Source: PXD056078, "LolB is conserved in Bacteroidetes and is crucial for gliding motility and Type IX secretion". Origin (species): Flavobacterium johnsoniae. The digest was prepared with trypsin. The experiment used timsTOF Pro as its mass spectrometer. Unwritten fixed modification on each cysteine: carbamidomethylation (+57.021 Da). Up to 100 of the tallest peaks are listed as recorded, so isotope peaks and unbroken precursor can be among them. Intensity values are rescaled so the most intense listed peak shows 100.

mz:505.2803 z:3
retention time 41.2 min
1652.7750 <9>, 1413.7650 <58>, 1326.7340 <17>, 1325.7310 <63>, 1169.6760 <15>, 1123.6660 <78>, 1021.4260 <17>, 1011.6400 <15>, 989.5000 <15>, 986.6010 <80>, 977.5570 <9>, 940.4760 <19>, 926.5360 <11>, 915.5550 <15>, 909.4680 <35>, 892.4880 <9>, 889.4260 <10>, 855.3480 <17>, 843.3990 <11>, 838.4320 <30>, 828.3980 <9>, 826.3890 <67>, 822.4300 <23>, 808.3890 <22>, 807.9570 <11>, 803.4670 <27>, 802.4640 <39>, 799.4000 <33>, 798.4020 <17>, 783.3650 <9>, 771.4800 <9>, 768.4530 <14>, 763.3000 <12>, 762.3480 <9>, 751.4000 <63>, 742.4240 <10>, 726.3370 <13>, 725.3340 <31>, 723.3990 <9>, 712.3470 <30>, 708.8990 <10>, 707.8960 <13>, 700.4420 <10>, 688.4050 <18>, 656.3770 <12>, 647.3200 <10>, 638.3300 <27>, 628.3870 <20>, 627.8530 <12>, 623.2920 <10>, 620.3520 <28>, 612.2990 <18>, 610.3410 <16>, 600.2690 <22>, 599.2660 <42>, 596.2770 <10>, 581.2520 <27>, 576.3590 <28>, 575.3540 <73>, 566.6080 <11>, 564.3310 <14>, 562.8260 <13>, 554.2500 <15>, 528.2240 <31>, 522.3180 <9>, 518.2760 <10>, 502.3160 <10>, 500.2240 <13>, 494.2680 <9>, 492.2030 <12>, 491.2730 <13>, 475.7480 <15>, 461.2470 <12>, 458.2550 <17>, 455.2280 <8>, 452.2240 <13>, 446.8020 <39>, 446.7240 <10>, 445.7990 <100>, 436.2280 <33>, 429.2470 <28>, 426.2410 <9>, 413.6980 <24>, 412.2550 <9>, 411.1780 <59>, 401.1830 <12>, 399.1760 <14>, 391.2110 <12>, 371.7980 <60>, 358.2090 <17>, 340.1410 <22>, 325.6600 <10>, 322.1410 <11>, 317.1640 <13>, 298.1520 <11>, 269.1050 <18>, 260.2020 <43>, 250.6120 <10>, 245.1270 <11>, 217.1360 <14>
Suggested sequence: TSAMHAINIAPFIK
How sure: near certain
Theoretical neutral mass: 1512.8123 Da | Precursor error: +4.5 ppm | Matched intensity: 36% | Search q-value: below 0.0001 | Measured neutral mass: 1512.819 Da | Residues whose order the peaks leave open: T1-S2, A10-F12, I13-K14
Marked peaks: y2 (260.2020), int AMHA (411.1780), int AINI (412.2550), b8++ (413.6980), int IAPF (429.2470), int HAIN (436.2280), b5 (528.2240), y5 (575.3540), y5 isotope (576.3590), b6-H2O (581.2520), b6 (599.2660), b6 isotope (600.2690), y11++ (627.8530), b7 (712.3470), b8-H2O (808.3890), b8 (826.3890), y8 (915.5550), y9 (986.6010), y10 (1123.6660), y12 (1325.7310), y12 isotope (1326.7340)